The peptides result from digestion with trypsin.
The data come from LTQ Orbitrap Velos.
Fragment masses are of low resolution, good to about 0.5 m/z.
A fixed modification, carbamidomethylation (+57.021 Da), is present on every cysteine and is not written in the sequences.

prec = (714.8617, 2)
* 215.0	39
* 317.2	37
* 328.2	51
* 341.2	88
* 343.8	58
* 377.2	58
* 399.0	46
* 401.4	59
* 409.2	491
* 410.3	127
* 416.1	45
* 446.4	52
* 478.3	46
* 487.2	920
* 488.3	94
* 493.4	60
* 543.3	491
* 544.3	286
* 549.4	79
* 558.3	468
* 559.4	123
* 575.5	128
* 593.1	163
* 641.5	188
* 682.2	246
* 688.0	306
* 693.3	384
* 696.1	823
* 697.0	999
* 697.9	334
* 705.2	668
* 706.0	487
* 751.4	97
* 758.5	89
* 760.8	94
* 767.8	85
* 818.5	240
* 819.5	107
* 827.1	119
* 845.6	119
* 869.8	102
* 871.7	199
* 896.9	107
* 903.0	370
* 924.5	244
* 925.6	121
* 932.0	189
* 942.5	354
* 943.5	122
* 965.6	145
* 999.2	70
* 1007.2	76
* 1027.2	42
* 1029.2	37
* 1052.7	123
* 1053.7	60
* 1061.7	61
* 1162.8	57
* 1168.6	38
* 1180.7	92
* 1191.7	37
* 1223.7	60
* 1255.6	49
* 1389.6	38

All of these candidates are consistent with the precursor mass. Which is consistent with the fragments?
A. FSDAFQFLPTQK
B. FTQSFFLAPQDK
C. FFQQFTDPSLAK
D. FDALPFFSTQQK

B = FTQSFFLAPQDK. Matched ions (b and y): 3 for A, 11 for B, 2 for C and 3 for D.

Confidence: very high, 99%
Interpreted peaks: 377.2: b3+ | 446.4: b4-H2O+ | 487.2: y4+ | 488.3: y4+ M+1 | 558.3: y5+ | 559.4: y5+ M+1 | 593.1: b5-H2O+ | 641.5: y11++ | 706.0: precursor-H2O++ | 758.5: b6+ | 818.5: y7+ | 819.5: y7+ M+1 | 871.7: b7+ | 924.5: b8-H2O+ | 942.5: b8+ | 943.5: b8+ M+1 | 965.6: y8+ | 1052.7: y9+ | 1053.7: y9+ M+1 | 1162.8: y10-H2O+ | 1180.7: y10+